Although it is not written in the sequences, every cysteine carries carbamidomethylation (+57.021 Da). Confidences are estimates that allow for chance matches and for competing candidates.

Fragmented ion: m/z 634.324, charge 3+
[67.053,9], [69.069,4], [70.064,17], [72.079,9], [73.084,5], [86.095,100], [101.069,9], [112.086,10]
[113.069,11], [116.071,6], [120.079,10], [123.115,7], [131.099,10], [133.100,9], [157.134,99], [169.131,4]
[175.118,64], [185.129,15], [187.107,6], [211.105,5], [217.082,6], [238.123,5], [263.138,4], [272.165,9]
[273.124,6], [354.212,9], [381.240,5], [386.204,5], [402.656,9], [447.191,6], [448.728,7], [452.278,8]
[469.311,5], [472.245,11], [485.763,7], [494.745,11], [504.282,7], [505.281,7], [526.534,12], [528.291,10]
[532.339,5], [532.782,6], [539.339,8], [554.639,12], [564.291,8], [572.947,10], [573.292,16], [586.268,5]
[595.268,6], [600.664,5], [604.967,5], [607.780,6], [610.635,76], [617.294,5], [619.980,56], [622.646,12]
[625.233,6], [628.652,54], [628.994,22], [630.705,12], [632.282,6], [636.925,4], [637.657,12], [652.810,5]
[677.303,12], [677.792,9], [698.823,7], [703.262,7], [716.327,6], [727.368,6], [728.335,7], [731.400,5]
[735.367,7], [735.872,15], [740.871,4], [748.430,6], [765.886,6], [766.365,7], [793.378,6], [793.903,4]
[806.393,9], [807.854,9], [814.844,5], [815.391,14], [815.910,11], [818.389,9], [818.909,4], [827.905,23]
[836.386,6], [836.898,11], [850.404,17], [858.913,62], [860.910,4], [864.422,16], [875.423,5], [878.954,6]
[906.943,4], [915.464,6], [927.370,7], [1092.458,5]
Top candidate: none found
Neutral mass: 1899.950 Da

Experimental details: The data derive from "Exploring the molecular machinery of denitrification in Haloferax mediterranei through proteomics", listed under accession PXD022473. The sample derives from Haloferax mediterranei ATCC 33500. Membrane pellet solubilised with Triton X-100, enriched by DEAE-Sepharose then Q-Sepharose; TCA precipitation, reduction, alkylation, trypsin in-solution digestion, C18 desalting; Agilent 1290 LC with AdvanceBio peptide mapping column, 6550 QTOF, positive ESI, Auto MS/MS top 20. Sample details: strain: R-4 (ATCC 33500); material: membrane fraction (detergent micelles); genotype: wild type; treatment: anaerobic with 50 mM nitrate (denitrifying); time: 6 days anaerobic incubation; medium: 20% salt water with 0.5% yeast extract; extract: Triton X-100 solubilised membrane proteins; method: reversed-phase peptide LC, positive ESI QTOF, Auto MS/MS. Enzyme used for proteolysis: trypsin. These are CID spectra.